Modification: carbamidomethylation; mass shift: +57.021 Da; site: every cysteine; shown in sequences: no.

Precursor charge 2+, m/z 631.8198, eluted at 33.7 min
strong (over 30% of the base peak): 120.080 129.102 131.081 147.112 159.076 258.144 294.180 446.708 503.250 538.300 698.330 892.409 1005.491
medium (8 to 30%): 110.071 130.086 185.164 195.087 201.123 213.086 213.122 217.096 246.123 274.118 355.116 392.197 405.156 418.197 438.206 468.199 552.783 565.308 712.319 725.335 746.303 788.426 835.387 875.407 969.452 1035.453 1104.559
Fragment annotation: y7 at 892.41, b3 at 258.14, y4 at 538.30, b2 at 159.08, y8 at 1005.49, imm F at 120.08, y5 at 698.33, y1 at 147.11, y8++ at 503.25, y1-H2O at 129.10, a2 at 131.08, y7++ at 446.71, y2 at 294.18, y6 at 835.39, y1-NH3 at 130.09, y6++ at 418.20, imm H at 110.07, internal-GHC at 355.12, b7 at 725.34, y9++ at 552.78, internal-IGHC at 468.20, b9 at 969.45, internal-GH at 195.09, b6 at 565.31, internal-PFF at 392.20, y9 at 1104.56, internal-CPF at 405.16
Best candidate: SAVIGHCPFFK [99%]
PTMs: only the fixed ones
Chemical formula: C59H87N15O14S
Monoisotopic mass: 1261.6278 Da
Precursor mass error: -2.1 ppm
Explained intensity: 84%
Bonds covered: 8 of 10
Measured neutral mass: 1261.625 Da
Termini: one end was not made by the enzyme
Order taken from the database: S1-A2, P8-F9

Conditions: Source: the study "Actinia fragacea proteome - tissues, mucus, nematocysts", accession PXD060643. The analysed material came from Actinia fragacea. Sample conditions: extract: SDT buffer protein extract, trypsin digest. The proteins underwent trypsin digestion. The instrument in this experiment was Q Exactive HF; ions were fragmented by HCD.